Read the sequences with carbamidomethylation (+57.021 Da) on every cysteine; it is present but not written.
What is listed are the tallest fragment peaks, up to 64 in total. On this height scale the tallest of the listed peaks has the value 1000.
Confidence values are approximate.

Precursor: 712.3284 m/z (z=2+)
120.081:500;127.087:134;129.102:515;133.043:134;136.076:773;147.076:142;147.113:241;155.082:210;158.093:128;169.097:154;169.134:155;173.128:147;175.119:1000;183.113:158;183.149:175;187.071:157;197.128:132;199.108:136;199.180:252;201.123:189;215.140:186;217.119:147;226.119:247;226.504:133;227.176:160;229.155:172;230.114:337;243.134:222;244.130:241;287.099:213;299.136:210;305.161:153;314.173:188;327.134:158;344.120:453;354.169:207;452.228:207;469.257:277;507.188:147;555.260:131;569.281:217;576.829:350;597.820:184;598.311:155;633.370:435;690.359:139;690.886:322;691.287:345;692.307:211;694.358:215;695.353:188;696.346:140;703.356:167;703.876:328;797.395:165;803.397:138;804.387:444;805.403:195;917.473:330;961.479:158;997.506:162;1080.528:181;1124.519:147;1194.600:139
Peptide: (+43.01)-GEGGYLLNSEGER (35%)
Fragment ions: Y immonium at 136.076, y1-NH3 at 158.093, y1 at 175.119, b3 at 287.099, b4 at 344.120, b5 at 507.188, y10++ at 569.281, y7 at 804.387, y8 at 917.473, y9 at 1080.528

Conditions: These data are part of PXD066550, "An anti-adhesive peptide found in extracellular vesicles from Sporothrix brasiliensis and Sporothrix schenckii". Species: Sporothrix sp. enzyme=trypsin. The peptide ions were fragmented by HCD; the mass spectrometer was Orbitrap Exploris 480.